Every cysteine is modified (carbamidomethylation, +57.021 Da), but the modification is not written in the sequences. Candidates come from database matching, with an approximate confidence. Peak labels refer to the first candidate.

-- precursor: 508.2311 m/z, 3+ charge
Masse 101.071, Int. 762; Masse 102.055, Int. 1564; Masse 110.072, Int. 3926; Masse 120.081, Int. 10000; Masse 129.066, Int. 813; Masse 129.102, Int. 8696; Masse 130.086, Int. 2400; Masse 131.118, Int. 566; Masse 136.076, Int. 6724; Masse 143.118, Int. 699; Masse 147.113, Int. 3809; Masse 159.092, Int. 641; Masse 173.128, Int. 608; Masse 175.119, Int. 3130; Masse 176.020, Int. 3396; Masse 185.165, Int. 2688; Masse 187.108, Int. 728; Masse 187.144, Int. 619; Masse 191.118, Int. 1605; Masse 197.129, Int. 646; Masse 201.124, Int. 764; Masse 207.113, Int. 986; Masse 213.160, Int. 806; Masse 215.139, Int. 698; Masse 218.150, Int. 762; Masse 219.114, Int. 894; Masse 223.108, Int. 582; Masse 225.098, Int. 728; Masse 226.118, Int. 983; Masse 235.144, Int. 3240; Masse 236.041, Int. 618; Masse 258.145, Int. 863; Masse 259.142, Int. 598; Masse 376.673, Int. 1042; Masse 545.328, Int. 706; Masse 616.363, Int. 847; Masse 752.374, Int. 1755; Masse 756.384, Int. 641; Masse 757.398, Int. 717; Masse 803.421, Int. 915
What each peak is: 110.072 H immonium, 120.081 F immonium, 129.102 y_1-H2O, 130.086 y_1-NH3, 136.076 Y immonium, 147.113 y_1, 187.108 internal SV, 191.118 a_2, 201.124 y_2-NH3, 218.150 y_2, 219.114 b_2, 225.098 internal HS, 376.673 y_6++
Likeliest peptide: FAN[Deamidated]HSVNPNCYAK
Reliability: 0.45
Alternatives: FANHSVN[Deamidated]PNCYAK - 0.40; FANHSVNPN[Deamidated]CYAK - 0.05

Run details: The specimen is from Homo sapiens. Experimental condition: strain: primary erythroid progenitor (CFU-E) cells; material: whole cell lysate; clinical group: healthy donor; treatment: unstimulated, growth factor deprived; method: label-free LC-MS/MS, Q Exactive. The peptides result from digestion with trypsin. Peptide fragmentation: HCD.